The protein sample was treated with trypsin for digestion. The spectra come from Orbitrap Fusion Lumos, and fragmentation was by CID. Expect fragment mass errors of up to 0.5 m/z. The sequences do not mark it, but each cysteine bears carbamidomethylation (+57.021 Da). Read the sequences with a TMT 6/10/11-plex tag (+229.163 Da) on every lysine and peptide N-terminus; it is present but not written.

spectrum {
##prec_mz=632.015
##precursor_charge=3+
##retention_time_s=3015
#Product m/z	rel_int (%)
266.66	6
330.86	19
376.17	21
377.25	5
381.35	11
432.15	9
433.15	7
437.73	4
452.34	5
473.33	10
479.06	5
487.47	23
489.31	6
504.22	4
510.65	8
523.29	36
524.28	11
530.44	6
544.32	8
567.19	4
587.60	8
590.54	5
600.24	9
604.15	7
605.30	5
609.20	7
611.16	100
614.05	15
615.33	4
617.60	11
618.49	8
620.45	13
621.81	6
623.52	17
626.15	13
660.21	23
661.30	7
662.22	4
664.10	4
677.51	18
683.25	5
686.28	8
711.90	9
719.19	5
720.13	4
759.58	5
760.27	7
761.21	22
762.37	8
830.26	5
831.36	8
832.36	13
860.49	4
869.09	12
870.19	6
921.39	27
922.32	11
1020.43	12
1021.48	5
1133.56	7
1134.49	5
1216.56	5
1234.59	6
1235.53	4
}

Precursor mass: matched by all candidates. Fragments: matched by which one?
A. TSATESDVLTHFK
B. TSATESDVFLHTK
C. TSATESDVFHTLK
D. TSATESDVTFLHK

Best fit: A

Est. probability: 0.99
Marked peaks: 330.86 is y3^2+, 376.17 is y1, 377.25 is y1 M+1, 381.35 is y4^2+, 437.73 is y5^2+, 487.47 is y6^2+, 489.31 is b3, 510.65 is b8^2+, 523.29 is y2, 524.28 is y2 M+1, 567.19 is b9^2+, 617.60 is b10^2+, 626.15 is p-18^3+, 660.21 is y3, 661.30 is y3 M+1, 677.51 is b11-18^2+, 686.28 is b11^2+, 719.19 is b5, 921.39 is b7, 922.32 is b7 M+1, 1020.43 is b8, 1021.48 is b8 M+1, 1133.56 is b9, 1134.49 is b9 M+1, 1216.56 is b10-18, 1234.59 is b10, 1235.53 is b10 M+1